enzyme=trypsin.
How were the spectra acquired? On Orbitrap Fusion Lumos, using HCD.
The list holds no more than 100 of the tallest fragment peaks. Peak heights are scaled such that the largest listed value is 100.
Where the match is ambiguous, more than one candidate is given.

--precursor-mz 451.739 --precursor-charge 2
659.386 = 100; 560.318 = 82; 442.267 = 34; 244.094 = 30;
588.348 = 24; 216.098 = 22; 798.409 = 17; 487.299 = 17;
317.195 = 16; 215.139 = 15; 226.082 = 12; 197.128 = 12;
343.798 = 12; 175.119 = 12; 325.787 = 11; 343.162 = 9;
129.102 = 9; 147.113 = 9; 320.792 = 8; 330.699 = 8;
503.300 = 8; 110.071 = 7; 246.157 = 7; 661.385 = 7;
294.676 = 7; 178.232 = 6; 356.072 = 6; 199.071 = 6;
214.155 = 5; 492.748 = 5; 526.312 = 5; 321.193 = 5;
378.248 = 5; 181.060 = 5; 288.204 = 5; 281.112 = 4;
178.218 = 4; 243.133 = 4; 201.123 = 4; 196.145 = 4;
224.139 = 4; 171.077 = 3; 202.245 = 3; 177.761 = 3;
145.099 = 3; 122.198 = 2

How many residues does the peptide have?
The peptide is 8 residues long.

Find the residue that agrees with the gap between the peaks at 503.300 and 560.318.
The peaks are 57.018 apart, matching glycine (G) with residue mass 57.021.

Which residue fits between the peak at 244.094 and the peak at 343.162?
A gap of 99.068 fits valine (V), residue mass 99.068.

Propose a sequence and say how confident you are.
NEVGSQLR (confidence 95%)

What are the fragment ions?
  175.119 y_1
  288.204 y_2
  503.300 y_4
  560.318 y_5
  659.386 y_6
  244.094 b_2
  343.162 b_3
  321.193 y_6-H2O++
  226.082 b_2-H2O
  216.098 a_2